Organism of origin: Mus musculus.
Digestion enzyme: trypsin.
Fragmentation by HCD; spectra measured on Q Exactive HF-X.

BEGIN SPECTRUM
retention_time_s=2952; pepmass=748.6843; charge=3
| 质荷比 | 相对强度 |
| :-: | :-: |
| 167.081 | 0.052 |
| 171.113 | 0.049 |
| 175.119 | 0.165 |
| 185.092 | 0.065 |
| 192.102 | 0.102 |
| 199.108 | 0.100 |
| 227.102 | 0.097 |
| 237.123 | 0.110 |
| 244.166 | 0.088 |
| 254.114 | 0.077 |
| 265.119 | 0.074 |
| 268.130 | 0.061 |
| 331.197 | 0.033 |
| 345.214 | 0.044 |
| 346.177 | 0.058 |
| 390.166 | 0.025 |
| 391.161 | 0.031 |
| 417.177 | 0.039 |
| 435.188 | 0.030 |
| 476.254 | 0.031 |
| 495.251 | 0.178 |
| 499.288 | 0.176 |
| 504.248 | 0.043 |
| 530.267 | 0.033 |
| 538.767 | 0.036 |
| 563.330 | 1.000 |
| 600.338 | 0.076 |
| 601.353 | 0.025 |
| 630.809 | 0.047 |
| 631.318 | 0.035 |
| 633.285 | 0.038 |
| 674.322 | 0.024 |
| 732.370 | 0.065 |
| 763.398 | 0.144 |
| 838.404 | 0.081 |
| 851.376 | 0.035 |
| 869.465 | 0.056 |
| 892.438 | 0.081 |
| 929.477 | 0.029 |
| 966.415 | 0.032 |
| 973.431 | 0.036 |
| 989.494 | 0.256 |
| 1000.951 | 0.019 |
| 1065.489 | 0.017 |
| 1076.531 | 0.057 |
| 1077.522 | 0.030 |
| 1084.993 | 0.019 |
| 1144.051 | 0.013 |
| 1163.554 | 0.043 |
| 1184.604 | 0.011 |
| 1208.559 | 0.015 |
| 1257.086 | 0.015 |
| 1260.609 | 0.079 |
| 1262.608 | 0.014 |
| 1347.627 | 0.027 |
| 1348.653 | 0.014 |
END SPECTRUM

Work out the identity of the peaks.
{"a2": 237.123, "y2": 244.166, "b2": 265.119, "y3": 331.197, "int PEY": 390.166, "int SPSY": 435.188, "y9^2+": 495.251, "y5": 499.288, "y10^2+": 538.767, "y6": 600.338, "y12^2+": 630.809, "int PTSPSY": 633.285, "y13^2+": 674.322, "y7": 763.398, "y8": 892.438, "b9-18": 966.415, "y9": 989.494, "y10": 1076.531, "y11": 1163.554, "y12": 1260.609}

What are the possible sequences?
YTPTSPSYSPSSPEYTPASPK, 0.99

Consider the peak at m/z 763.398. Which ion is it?
At m/z 763.398 the ion is y7, which denotes the last 7 residues (YTPASPK), charge 1+.

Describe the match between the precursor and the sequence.
Theoretical m/z 748.6829; mass error +1.8 ppm.

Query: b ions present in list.
b2.